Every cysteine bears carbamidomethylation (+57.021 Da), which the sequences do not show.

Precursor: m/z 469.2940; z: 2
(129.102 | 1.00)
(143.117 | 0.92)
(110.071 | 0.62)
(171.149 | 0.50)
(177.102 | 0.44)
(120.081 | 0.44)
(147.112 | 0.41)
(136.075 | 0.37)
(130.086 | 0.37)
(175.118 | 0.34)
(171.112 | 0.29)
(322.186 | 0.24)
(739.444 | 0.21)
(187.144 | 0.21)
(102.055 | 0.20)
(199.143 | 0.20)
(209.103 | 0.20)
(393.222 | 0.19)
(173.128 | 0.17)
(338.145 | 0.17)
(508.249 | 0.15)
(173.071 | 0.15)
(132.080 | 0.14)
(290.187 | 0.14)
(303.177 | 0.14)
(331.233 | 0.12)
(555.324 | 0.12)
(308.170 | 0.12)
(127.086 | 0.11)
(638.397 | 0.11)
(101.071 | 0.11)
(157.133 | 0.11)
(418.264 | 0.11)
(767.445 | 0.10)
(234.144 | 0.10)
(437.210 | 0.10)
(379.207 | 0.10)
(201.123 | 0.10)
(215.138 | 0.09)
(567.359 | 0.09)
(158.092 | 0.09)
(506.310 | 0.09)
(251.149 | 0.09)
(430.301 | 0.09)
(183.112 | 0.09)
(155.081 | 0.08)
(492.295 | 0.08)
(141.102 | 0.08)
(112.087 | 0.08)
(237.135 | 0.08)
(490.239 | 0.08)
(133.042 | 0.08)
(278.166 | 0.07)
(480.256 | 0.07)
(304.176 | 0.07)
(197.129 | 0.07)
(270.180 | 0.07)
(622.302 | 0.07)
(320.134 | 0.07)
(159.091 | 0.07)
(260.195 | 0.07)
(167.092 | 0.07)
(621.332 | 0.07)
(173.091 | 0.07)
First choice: VVALHALSK
Probability: 0.99
Modified residues: none | Molecular formula: C43H76N12O11 | Calculated monoisotopic mass: 936.5757 Da | Precursor mass error: -2.3 ppm | Intensity explained: 37% | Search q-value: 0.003 | From protein: Alpha-2-macroglobulin (A2M, P01023) | Taxon: Homo sapiens | Measured neutral mass: 936.573 Da | Termini: one end was not made by the enzyme | Order not shown by the fragments: A6-L7
Ions assigned:
(129.102 | 1.00) "y1-H2O"
(143.117 | 0.92) "none"
(110.071 | 0.62) "Imm-H"
(171.149 | 0.50) "a2"
(177.102 | 0.44) "none"
(120.081 | 0.44) "none"
(147.112 | 0.41) "y1"
(136.075 | 0.37) "none"
(130.086 | 0.37) "y1-NH3"
(175.118 | 0.34) "none"
(171.112 | 0.29) "none"
(322.186 | 0.24) "ALH internal"
(739.444 | 0.21) "y7"
(187.144 | 0.21) "none"
(102.055 | 0.20) "none"
(199.143 | 0.20) "b2"
(209.103 | 0.20) "none"
(393.222 | 0.19) "ALHA internal"
(173.128 | 0.17) "none"
(338.145 | 0.17) "none"
(508.249 | 0.15) "none"
(173.071 | 0.15) "none"
(132.080 | 0.14) "none"
(290.187 | 0.14) "none"
(303.177 | 0.14) "none"
(331.233 | 0.12) "none"
(555.324 | 0.12) "y5"
(308.170 | 0.12) "none"
(127.086 | 0.11) "none"
(638.397 | 0.11) "none"
(101.071 | 0.11) "none"
(157.133 | 0.11) "none"
(418.264 | 0.11) "y4"
(767.445 | 0.10) "none"
(234.144 | 0.10) "y2"
(437.210 | 0.10) "none"
(379.207 | 0.10) "none"
(201.123 | 0.10) "y4-NH3^2+"
(215.138 | 0.09) "none"
(567.359 | 0.09) "none"
(158.092 | 0.09) "none"
(506.310 | 0.09) "none"
(251.149 | 0.09) "none"
(430.301 | 0.09) "none"
(183.112 | 0.09) "none"
(155.081 | 0.08) "none"
(492.295 | 0.08) "none"
(141.102 | 0.08) "none"
(112.087 | 0.08) "none"
(237.135 | 0.08) "none"
(490.239 | 0.08) "none"
(133.042 | 0.08) "none"
(278.166 | 0.07) "y5^2+"
(480.256 | 0.07) "none"
(304.176 | 0.07) "none"
(197.129 | 0.07) "none"
(270.180 | 0.07) "b3"
(622.302 | 0.07) "none"
(320.134 | 0.07) "none"
(159.091 | 0.07) "none"
(260.195 | 0.07) "none"
(167.092 | 0.07) "none"
(621.332 | 0.07) "none"
(173.091 | 0.07) "none"

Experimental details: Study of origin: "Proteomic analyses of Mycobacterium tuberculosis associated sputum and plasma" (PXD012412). Species listed for the study: Mycobacterium tuberculosis and Homo sapiens. The sample: extract: FASP tryptic digest. The protease here was trypsin. These are HCD spectra acquired on Q Exactive.